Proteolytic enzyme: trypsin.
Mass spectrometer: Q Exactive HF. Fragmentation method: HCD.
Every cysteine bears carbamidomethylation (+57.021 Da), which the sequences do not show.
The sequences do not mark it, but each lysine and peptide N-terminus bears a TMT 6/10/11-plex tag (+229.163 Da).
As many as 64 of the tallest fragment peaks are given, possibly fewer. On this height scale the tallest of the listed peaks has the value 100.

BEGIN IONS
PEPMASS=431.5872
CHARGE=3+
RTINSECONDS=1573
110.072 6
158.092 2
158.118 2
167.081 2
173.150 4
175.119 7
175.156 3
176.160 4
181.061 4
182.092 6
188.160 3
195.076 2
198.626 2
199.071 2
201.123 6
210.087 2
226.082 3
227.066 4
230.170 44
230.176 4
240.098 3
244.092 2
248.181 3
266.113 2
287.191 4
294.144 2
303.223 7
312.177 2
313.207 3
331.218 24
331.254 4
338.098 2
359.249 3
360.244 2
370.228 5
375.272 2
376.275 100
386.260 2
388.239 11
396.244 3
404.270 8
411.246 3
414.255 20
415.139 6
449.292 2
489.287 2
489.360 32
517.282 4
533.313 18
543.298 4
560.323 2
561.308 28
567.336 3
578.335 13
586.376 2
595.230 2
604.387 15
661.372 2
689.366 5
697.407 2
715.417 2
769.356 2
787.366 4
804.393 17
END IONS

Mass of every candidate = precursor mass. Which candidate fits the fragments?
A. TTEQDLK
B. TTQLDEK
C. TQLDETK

A (TTEQDLK). The matched b and y ions number 7 for A, 3 for B and 2 for C.

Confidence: strong, 95%
Assignments: 376.28 y1+, 230.17 whole tag, 489.36 y2+, 561.31 b3+, 331.22 b1+, 414.26 b2-H2O+, 533.31 a3+, 804.39 b5+, 604.39 y3+, 404.27 a2+, 303.22 a1+, 689.37 b4+, 543.30 b3-H2O+, 787.37 b5-NH3+, 359.25 y1-NH3+, 661.37 a4+, 244.09 QD internal, 715.42 y4-NH3+, 586.38 y3-H2O+